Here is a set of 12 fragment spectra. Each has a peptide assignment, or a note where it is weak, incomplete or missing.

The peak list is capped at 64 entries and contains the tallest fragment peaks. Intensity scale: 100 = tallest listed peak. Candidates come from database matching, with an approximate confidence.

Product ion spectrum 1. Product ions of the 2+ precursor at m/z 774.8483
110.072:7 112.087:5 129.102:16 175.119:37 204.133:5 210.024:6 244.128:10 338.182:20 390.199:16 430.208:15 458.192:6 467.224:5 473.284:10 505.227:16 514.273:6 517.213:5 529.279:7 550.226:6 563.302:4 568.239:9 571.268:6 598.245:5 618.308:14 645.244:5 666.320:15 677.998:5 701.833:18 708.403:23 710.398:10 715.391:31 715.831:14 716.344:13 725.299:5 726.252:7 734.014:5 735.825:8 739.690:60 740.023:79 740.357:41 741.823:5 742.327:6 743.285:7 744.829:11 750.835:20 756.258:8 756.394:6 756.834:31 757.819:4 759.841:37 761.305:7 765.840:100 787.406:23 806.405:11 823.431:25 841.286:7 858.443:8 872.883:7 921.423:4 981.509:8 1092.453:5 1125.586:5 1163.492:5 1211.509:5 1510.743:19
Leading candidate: VSISEGDDKIEYR, carrying a calcium ion in place of two protons (+37.947 Da) at an undetermined site
Match confidence: 0.90
Annotation:
m/z 112.09: imm R-NH3
m/z 175.12: y_1
m/z 338.18: y_2
m/z 467.22: y_3
m/z 708.40: y_5
m/z 765.84: parent-H2O^2
m/z 806.41: y_6-NH3
m/z 823.43: y_6
m/z 841.29: b_8
m/z 921.42: y_7-NH3
m/z 1211.51: b_11

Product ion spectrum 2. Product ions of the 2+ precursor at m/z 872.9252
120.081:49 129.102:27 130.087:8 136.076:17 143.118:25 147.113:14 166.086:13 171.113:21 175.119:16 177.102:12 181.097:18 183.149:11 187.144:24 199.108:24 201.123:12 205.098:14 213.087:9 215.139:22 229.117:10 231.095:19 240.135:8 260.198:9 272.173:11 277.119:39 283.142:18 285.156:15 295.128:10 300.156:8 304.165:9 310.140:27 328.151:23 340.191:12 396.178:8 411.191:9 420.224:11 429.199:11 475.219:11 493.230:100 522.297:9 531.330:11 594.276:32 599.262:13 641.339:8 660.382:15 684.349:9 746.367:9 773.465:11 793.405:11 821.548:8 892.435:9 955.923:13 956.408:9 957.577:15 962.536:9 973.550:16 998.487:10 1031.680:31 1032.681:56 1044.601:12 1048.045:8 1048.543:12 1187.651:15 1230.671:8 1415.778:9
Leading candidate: GFVENSYLAGLTPTEF
Match confidence: 0.90
Annotation:
m/z 120.08: imm F
m/z 136.08: imm Y
m/z 166.09: y_1
m/z 177.10: a_2
m/z 205.10: b_2
m/z 277.12: y_2-H2O
m/z 295.13: y_2
m/z 300.16: internal TPT
m/z 304.17: b_3
m/z 310.14: internal PTE-H2O
m/z 328.15: internal PTE
m/z 396.18: y_3
m/z 429.20: internal TPTE
m/z 475.22: y_4-H2O
m/z 493.23: y_4
m/z 594.28: y_5
m/z 746.37: y_7-H2O

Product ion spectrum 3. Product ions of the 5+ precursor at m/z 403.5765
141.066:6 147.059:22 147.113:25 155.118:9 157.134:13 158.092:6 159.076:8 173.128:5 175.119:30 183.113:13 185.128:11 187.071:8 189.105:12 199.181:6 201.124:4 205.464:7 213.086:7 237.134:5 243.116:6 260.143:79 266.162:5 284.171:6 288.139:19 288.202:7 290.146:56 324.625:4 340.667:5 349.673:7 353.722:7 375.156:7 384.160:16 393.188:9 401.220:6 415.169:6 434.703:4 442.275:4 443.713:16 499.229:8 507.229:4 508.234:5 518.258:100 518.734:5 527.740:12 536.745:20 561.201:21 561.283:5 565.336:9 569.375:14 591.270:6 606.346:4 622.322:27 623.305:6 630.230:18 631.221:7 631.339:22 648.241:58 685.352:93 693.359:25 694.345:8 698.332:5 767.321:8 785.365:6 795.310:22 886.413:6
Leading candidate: no peptide assigned

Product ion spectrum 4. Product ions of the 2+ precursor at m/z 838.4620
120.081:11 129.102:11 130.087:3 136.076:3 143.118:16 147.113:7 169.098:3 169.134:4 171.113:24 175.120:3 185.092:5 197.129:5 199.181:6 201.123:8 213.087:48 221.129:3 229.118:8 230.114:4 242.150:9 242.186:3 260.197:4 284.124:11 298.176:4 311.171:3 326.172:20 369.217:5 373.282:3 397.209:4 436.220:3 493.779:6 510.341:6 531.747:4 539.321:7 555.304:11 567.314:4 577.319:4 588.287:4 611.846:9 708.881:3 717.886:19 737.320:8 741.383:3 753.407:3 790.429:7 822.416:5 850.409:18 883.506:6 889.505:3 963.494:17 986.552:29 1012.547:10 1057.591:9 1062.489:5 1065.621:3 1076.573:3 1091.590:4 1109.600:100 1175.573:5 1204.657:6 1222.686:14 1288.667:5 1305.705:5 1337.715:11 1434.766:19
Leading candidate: GLAPDLPED(-18.01)LYHLIK
Match confidence: 0.85
Annotation:
m/z 129.10: y_1-H2O
m/z 130.09: y_1-NH3
m/z 136.08: imm Y
m/z 143.12: a_2
m/z 147.11: y_1
m/z 169.10: internal AP
m/z 171.11: b_2
m/z 185.09: internal PD-CO
m/z 201.12: internal DL-CO
m/z 213.09: internal PD
m/z 229.12: internal DL
m/z 242.15: b_3
m/z 242.19: y_2-H2O
m/z 260.20: y_2
m/z 284.12: internal APD
m/z 326.17: internal PDL
m/z 373.28: y_3
m/z 397.21: internal LAPD
m/z 436.22: b_5-H2O
m/z 510.34: y_4
m/z 539.32: a_6
m/z 555.30: y_9^2
m/z 567.31: b_6
m/z 611.85: y_10^2
m/z 708.88: y_12-H2O^2
m/z 717.89: y_12^2
m/z 753.41: y_13^2
m/z 883.51: y_7
m/z 1012.55: y_8
m/z 1091.59: y_9-H2O
m/z 1109.60: y_9
m/z 1222.69: y_10
m/z 1337.72: y_11
m/z 1434.77: y_12

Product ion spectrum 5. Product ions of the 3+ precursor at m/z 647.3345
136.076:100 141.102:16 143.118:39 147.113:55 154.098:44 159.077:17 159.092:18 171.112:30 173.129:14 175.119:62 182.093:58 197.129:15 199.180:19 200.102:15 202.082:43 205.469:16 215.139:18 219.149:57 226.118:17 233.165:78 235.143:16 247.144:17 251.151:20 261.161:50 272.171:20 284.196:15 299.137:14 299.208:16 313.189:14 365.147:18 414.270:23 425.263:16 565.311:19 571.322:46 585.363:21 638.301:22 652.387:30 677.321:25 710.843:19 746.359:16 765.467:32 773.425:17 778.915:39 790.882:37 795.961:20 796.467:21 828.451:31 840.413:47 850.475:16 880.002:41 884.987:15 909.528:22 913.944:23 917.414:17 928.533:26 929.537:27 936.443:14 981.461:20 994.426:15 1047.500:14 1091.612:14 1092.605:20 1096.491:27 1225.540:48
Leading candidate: IFVGGIKEDTE(+57.02)EYNLR
Match confidence: 0.35
Other contenders: IFVGGIKEDTEE(+57.02)YNLR (0.35)
The peaks do not settle the modification site.
Annotation for the first candidate:
m/z 136.08: imm Y
m/z 175.12: y_1
m/z 233.17: a_2
m/z 261.16: b_2
m/z 299.21: internal GIK
m/z 565.31: y_4
m/z 677.32: y_10^2
m/z 790.88: y_13^2
m/z 840.41: y_14^2
m/z 913.94: y_15^2
m/z 981.46: y_7
m/z 1096.49: y_8
m/z 1225.54: y_9

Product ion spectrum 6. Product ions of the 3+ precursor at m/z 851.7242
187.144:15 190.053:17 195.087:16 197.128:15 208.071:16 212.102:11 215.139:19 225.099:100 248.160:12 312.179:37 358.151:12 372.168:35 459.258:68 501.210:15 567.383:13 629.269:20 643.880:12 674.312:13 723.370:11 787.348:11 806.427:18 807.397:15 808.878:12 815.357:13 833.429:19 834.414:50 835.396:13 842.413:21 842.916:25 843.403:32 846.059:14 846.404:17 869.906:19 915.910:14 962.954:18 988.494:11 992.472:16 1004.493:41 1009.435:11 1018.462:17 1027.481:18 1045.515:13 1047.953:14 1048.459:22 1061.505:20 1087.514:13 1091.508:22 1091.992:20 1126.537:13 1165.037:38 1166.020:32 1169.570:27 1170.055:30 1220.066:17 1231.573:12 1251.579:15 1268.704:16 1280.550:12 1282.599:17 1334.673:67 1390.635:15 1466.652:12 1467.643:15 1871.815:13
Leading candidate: SHFEQWGTLTDC(+57.02)VVM(+31.99)RDPNTK
Match confidence: 0.85
Annotation:
m/z 225.10: b_2
m/z 248.16: y_2
m/z 372.17: b_3
m/z 459.26: y_4
m/z 501.21: b_4
m/z 629.27: b_5
m/z 787.35: a_6
m/z 815.36: b_6
m/z 846.06: parent-NH3^3
m/z 869.91: y_15^2
m/z 962.95: y_16^2
m/z 992.47: y_8
m/z 1018.46: y_17-NH3^2
m/z 1047.95: b_17^2
m/z 1048.46: b_17^2 13C
m/z 1091.51: y_18^2
m/z 1165.04: y_19^2
m/z 1251.58: y_10
m/z 1467.64: y_12

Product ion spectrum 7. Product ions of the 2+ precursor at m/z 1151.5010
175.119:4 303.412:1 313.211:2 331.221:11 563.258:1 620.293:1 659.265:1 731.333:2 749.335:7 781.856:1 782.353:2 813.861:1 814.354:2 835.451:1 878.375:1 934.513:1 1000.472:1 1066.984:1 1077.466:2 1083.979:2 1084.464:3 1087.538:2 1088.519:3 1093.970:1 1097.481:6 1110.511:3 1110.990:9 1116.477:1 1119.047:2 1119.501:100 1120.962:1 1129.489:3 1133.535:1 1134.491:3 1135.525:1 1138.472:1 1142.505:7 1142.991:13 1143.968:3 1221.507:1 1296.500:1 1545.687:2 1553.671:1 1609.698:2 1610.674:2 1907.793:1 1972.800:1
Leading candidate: none found

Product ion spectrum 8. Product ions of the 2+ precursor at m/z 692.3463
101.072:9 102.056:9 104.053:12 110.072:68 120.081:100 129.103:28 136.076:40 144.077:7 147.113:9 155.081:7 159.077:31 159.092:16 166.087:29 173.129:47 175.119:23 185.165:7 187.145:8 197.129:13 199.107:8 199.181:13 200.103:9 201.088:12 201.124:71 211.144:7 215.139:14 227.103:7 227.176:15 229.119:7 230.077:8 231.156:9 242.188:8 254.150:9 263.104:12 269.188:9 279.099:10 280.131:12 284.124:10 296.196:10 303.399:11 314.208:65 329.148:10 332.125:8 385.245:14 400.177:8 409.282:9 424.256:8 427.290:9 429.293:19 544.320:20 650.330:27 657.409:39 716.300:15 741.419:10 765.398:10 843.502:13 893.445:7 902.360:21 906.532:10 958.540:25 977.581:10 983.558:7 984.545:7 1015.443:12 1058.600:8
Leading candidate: SLLLAGAAEYDNF
Match confidence: 0.70
Annotation:
m/z 102.06: imm E
m/z 120.08: imm F
m/z 136.08: imm Y
m/z 166.09: y_1
m/z 173.13: a_2
m/z 200.10: internal AGA
m/z 201.12: b_2
m/z 263.10: y_2-NH3
m/z 280.13: y_2
m/z 296.20: b_3-H2O
m/z 314.21: b_3
m/z 329.15: internal GAAE
m/z 409.28: b_4-H2O
m/z 427.29: b_4

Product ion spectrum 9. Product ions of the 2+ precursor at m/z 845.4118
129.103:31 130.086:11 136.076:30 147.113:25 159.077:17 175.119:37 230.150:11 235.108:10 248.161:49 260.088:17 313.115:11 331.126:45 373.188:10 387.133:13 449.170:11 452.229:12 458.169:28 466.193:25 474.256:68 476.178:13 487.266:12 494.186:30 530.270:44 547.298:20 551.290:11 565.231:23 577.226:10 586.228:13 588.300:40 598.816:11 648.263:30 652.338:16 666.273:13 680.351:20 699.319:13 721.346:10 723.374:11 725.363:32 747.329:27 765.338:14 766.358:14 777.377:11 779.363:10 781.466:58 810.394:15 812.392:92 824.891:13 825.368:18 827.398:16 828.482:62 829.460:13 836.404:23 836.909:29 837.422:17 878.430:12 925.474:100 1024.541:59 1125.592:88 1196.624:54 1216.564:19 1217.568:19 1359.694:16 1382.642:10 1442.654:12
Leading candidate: ASGN(+0.98)YATVISHNPETK
Match confidence: 0.98
Annotation:
m/z 129.10: y_1-H2O
m/z 130.09: y_1-NH3
m/z 136.08: imm Y
m/z 147.11: y_1
m/z 159.08: b_2
m/z 230.15: y_2-H2O
m/z 235.11: internal YA
m/z 248.16: y_2
m/z 260.09: internal SGN(+0.98)
m/z 313.12: b_4-H2O
m/z 331.13: b_4
m/z 452.23: internal ISHN
m/z 466.19: a_5
m/z 474.26: y_4
m/z 476.18: b_5-H2O
m/z 494.19: b_5
m/z 565.23: b_6
m/z 588.30: y_5
m/z 598.82: y_11^2
m/z 648.26: b_7-H2O
m/z 666.27: b_7
m/z 680.35: y_12^2
m/z 725.36: y_6
m/z 747.33: b_8-H2O
m/z 765.34: b_8
m/z 812.39: y_7
m/z 836.40: parent-H2O^2
m/z 836.91: parent-H2O^2 13C
m/z 878.43: b_9
m/z 925.47: y_8
m/z 1024.54: y_9
m/z 1125.59: y_10
m/z 1196.62: y_11
m/z 1216.56: b_12
m/z 1217.57: b_12 13C
m/z 1359.69: y_12
m/z 1442.65: b_14

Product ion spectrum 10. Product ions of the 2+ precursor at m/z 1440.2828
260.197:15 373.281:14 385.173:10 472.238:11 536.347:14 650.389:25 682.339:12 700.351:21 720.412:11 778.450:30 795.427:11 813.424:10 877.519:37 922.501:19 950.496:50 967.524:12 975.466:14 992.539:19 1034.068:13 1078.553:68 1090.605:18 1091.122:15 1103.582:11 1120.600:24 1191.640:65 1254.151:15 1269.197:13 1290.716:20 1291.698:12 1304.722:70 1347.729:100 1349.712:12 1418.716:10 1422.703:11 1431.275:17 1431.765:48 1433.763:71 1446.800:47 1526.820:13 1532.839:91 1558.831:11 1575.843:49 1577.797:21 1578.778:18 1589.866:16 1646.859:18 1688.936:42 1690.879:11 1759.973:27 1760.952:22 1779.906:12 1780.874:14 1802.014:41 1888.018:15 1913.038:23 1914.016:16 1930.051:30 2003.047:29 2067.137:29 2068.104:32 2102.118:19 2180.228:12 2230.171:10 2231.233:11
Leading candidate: no confident match

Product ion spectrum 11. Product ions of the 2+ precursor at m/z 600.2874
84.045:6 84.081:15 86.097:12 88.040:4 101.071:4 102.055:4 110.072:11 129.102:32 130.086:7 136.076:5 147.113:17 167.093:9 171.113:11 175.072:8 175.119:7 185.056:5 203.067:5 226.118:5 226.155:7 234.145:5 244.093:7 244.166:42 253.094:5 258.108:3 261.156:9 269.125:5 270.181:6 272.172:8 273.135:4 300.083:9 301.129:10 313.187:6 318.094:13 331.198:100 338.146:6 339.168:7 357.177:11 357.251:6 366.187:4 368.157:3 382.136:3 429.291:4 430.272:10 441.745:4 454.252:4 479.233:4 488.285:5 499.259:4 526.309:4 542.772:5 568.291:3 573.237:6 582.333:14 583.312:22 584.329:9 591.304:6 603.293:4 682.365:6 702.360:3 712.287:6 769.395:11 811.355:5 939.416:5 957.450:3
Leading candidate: DSDLSH(+57.02)VQNK
Match confidence: 0.90
Annotation:
m/z 84.05: imm Q-NH3
m/z 84.08: imm K-NH3
m/z 86.10: imm L/I
m/z 88.04: a_1
m/z 101.07: imm Q
m/z 110.07: imm H
m/z 129.10: y_1-H2O
m/z 130.09: y_1-NH3
m/z 147.11: y_1
m/z 175.07: a_2
m/z 185.06: b_2-H2O
m/z 203.07: b_2
m/z 261.16: y_2
m/z 300.08: b_3-H2O
m/z 318.09: b_3
m/z 441.75: y_7^2
m/z 488.29: y_4
m/z 499.26: y_8^2
m/z 542.77: y_9^2
m/z 682.37: y_5
m/z 712.29: b_6
m/z 769.40: y_6
m/z 811.36: b_7
m/z 939.42: b_8

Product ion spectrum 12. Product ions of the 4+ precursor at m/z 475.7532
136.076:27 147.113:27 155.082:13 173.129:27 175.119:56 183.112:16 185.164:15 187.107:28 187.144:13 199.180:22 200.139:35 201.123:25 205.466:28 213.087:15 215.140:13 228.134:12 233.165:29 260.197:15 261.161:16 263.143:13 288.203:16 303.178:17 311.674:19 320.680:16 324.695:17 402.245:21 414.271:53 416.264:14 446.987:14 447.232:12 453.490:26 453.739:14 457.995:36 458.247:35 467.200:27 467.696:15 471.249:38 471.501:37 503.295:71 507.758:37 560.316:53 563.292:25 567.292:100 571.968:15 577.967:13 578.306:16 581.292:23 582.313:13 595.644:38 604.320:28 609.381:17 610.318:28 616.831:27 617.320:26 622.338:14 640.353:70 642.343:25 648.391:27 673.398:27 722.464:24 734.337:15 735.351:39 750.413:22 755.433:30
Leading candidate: APIRPDIVNFVHTNLR with a calcium ion in place of two protons (+37.947 Da); the site is not settled
Match confidence: 0.90
Annotation:
m/z 175.12: y_1
m/z 288.20: y_2
m/z 311.67: y_5-H2O^2
m/z 320.68: y_5^2
m/z 402.25: y_3
m/z 458.00: y_15^4
m/z 458.25: y_15^4 13C
m/z 471.25: parent-H2O^4
m/z 471.50: parent-NH3^4
m/z 503.30: y_4
m/z 507.76: b_9^2
m/z 577.97: y_14^3
m/z 578.31: y_14^3 13C
m/z 581.29: b_10^2
m/z 610.32: y_15^3
m/z 622.34: y_5-H2O
m/z 640.35: y_5

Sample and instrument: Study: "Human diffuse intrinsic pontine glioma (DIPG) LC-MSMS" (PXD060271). Material from Homo sapiens was analysed. Recorded for this sample: material: cells; extract: anti-Flag immunoprecipitation. Proteins were digested with trypsin. Tandem mass spectra were obtained on Q Exactive HF by means of HCD fragmentation.